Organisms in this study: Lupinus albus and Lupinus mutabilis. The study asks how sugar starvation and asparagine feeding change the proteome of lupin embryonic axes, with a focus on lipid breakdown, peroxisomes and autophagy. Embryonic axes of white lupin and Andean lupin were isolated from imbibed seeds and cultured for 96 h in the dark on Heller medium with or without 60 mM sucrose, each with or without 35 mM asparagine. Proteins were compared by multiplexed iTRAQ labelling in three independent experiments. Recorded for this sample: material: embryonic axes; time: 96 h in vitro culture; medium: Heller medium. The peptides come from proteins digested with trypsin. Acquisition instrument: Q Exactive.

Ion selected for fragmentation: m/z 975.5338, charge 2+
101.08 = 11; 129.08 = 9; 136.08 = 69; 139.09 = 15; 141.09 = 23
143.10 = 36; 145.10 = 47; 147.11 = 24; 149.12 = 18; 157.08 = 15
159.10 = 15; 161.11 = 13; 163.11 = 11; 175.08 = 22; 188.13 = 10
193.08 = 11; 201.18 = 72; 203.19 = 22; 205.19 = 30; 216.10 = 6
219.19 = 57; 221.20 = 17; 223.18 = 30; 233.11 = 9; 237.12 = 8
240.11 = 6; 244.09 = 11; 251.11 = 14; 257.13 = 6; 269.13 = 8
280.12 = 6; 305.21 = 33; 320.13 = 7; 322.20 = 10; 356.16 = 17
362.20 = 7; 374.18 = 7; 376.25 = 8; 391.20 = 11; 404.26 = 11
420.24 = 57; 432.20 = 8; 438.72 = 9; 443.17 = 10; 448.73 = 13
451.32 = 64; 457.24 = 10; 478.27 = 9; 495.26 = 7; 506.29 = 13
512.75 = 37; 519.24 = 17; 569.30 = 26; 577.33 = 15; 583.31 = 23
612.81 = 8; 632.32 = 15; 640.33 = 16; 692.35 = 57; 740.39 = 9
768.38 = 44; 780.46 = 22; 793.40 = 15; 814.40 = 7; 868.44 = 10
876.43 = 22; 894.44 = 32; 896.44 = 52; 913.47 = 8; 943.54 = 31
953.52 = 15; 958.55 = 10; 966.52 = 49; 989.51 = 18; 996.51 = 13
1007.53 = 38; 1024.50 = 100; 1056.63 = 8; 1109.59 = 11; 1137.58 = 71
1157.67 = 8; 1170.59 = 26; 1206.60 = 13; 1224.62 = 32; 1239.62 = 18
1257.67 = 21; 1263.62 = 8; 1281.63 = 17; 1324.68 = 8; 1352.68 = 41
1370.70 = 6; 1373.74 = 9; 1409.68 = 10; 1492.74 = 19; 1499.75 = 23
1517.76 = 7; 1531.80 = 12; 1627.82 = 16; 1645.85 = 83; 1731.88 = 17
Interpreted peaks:
451.32	y1 +K[iTRAQ8plex]
780.46	y4 +SIE
943.54	y5 +Y
1056.63	y6 +I
1157.67	y7 +T
1373.74	y9 +DT
1531.80	y11 +SA
506.29	b2 +[iTRAQ8plex]-NS
577.33	b3 +A
692.35	b4 +D
793.40	b5 +T
894.44	b6 +T
1007.53	b7 +I
1170.59	b8 +Y
1370.70	b10 +SI
1499.75	b11 +E
876.43	b6-18
989.51	b7-18
1239.62	b9-18
1352.68	b10-18
966.52	precursor-18^2
136.08	Y immonium
305.21	tag ion
Proposed sequence: [iTRAQ8plex]-NSADTTIYSIEK[iTRAQ8plex]
Match probability: 0.99
Mods: an iTRAQ 8-plex tag on the N-terminus and an iTRAQ 8-plex tag on K12 | Calculated monoisotopic mass: 1949.0567 Da | Matched intensity: 29% | Cleavages seen: 10 of 11 | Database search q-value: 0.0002